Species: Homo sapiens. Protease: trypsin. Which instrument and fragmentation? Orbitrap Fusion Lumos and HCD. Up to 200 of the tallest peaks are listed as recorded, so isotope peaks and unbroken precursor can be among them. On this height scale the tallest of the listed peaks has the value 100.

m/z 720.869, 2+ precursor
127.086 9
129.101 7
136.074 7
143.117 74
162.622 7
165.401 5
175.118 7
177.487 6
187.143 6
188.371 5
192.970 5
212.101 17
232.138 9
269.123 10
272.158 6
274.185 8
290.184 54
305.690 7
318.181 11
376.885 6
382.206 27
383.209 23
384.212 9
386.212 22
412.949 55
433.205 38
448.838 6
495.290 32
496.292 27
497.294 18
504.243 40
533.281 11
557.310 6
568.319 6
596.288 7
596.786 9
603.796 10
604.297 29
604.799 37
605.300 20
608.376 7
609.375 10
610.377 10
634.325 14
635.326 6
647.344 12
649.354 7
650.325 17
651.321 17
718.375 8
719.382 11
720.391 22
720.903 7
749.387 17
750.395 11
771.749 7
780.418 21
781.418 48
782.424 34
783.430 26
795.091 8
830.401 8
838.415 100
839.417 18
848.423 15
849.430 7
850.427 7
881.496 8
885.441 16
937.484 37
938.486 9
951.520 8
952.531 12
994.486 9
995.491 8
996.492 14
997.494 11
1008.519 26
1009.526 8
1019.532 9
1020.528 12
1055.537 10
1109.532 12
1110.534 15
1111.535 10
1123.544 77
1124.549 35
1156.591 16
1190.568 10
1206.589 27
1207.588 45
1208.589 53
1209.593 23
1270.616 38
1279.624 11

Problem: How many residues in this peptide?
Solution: Peptide length = 12 residues.

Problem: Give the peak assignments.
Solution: [(175.118, "y1 +R"), (386.212, "y3 +PN"), (533.281, "y4 +F"), (634.325, "y5 +T"), (838.415, "y7 +GF"), (937.484, "y8 +V"), (1008.519, "y9 +A"), (1123.544, "y10 +D"), (1270.616, "y11 +F"), (318.181, "b2 +[+57.0215]-IF"), (433.205, "b3 +D"), (504.243, "b4 +A"), (143.117, "a1"), (290.184, "a2"), (212.101, "internal PN"), (635.326, "y5+i"), (839.417, "y7+i"), (938.486, "y8+i"), (1009.526, "y9+i"), (1124.549, "y10+i")]

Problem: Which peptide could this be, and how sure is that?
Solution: [+57.0215]-IFDAVGFTFPNR (confidence 0.90)